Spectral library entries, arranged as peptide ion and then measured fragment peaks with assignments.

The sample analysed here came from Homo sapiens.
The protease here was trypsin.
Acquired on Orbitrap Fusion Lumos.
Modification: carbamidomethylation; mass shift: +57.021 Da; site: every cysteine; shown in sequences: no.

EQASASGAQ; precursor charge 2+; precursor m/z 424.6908
101.070  7 "imm(Q)";
102.055  5 "a1";
129.066  13 "y1-H2O";
129.102  4;
130.050  51 "y1-NH3";
147.076  100 "y1";
158.964  14;
175.119  4;
201.086  8 "y2-NH3";
212.102  9;
218.114  16 "y2";
239.628  4;
240.073  4;
240.098  27 "b2-H2O";
248.634  8;
258.108  9 "b2";
262.633  5;
269.124  4;
275.134  5 "y3";
307.135  5;
311.134  15 "b3-H2O";
329.144  6 "b3";
355.166  5;
356.157  9;
362.166  6 "y4";
374.170  5;
375.650  5;
380.158  14;
398.167  10 "b4-H2O";
418.204  5;
418.534  5;
427.197  5;
451.191  7;
469.206  5 "b5-H2O";
556.237  5 "b6-H2O";
562.271  10;
595.244  8;
613.258  12 "b7-H2O";
631.274  11 "b7";
684.290  5 "b8-H2O"
Probability correct: 99%